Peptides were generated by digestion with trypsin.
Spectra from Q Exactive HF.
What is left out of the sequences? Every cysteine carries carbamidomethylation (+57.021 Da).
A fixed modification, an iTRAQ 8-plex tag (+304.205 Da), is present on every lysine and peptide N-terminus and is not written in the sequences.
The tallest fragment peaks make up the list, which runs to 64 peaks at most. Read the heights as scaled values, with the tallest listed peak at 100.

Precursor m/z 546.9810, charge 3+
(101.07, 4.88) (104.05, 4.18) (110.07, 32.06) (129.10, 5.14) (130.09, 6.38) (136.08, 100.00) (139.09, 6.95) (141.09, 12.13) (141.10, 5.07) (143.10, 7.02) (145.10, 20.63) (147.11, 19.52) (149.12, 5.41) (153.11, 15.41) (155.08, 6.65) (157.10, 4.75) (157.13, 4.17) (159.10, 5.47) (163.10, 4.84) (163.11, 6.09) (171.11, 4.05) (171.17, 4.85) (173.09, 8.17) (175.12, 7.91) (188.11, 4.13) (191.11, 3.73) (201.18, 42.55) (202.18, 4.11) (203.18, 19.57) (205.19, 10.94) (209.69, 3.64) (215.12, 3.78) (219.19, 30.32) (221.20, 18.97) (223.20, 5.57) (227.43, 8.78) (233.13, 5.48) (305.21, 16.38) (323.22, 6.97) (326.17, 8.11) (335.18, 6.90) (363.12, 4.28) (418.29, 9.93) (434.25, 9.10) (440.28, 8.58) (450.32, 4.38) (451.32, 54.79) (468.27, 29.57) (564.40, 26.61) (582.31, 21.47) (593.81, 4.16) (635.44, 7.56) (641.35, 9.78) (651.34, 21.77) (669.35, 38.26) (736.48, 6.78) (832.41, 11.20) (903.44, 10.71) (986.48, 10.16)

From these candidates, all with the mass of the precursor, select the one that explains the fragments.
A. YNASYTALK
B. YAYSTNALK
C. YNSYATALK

C, peptide YNSYATALK.

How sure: 0.99
Fragment assignments:
| m/z | ion |
|---|---|
| 136.08 | Y immonium |
| 451.32 | y1+ |
| 669.35 | b3+ |
| 468.27 | b1+ |
| 564.40 | y2+ |
| 651.34 | b3-H2O+ |
| 582.31 | b2+ |
| 305.21 | intact tag |
| 832.41 | b4+ |
| 903.44 | b5+ |
| 986.48 | b6-H2O+ |
| 641.35 | a3+ |
| 440.28 | a1+ |
| 173.09 | internal-AT |
| 635.44 | y3+ |
| 736.48 | y4+ |
| 155.08 | internal-AT-H2O |